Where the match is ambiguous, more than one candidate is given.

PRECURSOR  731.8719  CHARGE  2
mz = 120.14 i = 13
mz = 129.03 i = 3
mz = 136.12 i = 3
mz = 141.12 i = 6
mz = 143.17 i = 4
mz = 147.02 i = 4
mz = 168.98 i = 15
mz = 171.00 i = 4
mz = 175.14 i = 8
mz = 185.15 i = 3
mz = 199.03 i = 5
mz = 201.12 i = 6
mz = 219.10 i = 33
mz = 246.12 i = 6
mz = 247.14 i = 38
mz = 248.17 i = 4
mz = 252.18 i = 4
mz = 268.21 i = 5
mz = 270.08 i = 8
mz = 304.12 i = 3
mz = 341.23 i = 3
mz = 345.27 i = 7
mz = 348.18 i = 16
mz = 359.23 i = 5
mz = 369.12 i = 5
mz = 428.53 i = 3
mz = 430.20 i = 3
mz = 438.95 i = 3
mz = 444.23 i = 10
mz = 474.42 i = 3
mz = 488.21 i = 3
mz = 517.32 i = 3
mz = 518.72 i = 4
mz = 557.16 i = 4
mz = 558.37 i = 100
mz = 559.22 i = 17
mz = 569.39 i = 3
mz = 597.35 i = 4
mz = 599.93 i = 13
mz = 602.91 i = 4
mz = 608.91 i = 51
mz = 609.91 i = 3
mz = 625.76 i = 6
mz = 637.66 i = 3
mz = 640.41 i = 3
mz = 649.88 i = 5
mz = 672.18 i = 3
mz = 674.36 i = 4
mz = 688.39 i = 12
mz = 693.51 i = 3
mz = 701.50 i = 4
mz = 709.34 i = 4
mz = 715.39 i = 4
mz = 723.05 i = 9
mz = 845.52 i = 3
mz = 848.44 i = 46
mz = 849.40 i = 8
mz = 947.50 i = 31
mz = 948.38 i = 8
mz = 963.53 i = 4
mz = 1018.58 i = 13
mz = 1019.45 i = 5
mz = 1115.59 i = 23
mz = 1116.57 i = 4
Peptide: FVTPAVC[Carbamidomethyl]EDVVAR
Confidence in the match: 99%
Modified residues: carbamidomethylation on C7 | Monoisotopic mass: 1461.7286 Da | Intensity explained: 70% | Cleavages seen: 10 of 12 | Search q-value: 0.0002 | Precursor neutral mass: 1461.729 Da | Stretches of unproven order: F1-V2, E8-D9
Peak assignments: 175.14 [y1] | 219.10 [a2] | 246.12 [y2] | 247.14 [b2] | 345.27 [y3] | 348.18 [b3] | 444.23 [y4] | 474.42 [y8 2+] | 488.21 [a5] | 558.37 [y10 2+] | 597.35 [b6-H2O] | 599.93 [y11-H2O 2+] | 608.91 [y11 2+] | 688.39 [y6] | 723.05 [precursor-H2O 2+] | 848.44 [y7] | 849.40 [y7 13C] | 947.50 [y8] | 948.38 [y8 13C] | 1018.58 [y9] | 1019.45 [b9] | 1115.59 [y10] | 1116.57 [y10 13C]

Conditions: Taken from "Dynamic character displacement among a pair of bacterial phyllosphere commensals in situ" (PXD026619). The study covers Rhizobium sp. Leaf68 and Sphingomonas sp. Leaf257. Digestion enzyme: trypsin. The spectra come from Orbitrap Fusion, and fragmentation was by HCD. Fragment masses are of low resolution, good to about 0.5 m/z.